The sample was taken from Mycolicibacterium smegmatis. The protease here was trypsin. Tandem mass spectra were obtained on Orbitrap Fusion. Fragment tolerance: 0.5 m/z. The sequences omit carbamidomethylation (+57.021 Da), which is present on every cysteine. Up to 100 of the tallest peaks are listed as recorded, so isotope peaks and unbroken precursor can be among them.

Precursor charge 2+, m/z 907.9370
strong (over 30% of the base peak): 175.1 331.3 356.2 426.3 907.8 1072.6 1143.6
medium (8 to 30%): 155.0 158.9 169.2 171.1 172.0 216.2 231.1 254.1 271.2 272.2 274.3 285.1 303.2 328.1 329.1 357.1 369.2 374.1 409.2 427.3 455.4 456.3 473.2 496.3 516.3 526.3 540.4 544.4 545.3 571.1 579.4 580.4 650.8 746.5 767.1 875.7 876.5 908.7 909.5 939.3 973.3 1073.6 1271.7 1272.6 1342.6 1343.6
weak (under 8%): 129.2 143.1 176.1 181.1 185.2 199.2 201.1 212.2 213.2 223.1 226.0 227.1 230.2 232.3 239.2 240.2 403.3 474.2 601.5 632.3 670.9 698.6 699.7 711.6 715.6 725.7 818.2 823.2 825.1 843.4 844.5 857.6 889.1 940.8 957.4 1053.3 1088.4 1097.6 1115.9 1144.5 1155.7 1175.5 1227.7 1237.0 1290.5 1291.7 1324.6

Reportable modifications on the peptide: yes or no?
No, none.

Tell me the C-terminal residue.
That is arginine (R).

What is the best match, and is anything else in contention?
TNSAVAQAYYNSVDGVR - very high, 99%

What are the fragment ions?
175.1 [y1] | 199.2 [b2-NH3] | 216.2 [b2] | 274.3 [y2] | 303.2 [b3] | 331.3 [y3] | 356.2 [b4-H2O] | 357.1 [b4-H2O M+1] | 374.1 [b4] | 455.4 [y8²⁺ or b5-H2O] | 473.2 [b5] | 516.3 [a6] | 526.3 [b6-H2O] | 544.4 [b6] | 632.3 [y6] | 746.5 [y7] | 857.6 [y16²⁺] | 1072.6 [y9] | 1073.6 [y9 M+1] | 1143.6 [y10] | 1144.5 [y10 M+1] | 1271.7 [y11] | 1342.6 [y12] | 1343.6 [y12 M+1]

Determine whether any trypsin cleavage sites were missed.
None present.